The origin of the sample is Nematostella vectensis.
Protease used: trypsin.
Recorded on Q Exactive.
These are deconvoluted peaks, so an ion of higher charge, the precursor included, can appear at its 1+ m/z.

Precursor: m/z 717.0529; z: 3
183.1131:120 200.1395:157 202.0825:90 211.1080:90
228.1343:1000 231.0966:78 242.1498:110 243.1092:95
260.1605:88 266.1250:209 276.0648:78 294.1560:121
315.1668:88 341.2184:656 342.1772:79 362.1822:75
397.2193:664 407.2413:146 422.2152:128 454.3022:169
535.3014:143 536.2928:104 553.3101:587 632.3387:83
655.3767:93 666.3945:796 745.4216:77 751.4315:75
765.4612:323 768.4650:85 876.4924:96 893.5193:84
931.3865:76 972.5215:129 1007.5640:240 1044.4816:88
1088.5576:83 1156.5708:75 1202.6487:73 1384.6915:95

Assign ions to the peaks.
200.1395 a2, 202.0825 int SN, 211.1080 b2-NH3, 228.1343 b2, 242.1498 y2-H2O, 243.1092 int NQ, 260.1605 y2, 266.1250 int HQ, 276.0648 int DC[Carbamidomethyl], 294.1560 int GVH, 315.1668 int ISN, 341.2184 b3, 342.1772 int VNQ, 397.2193 y3, 407.2413 int IGVH, 422.2152 int GVHQ, 454.3022 b4, 553.3101 y5, 655.3767 b6, 666.3945 y6, 751.4315 b7-NH3, 765.4612 y7, 768.4650 b7, 876.4924 y8-NH3, 893.5193 y8, 1007.5640 y9, 1384.6915 b12

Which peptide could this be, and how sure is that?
{"LNIISNLDC[Carbamidomethyl]VNQVIGVHQL": 0.99}

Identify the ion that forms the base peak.
m/z 228.1343, ion b2, the first 2 residues (LN), charge 1+.

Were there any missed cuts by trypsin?
Count: 0.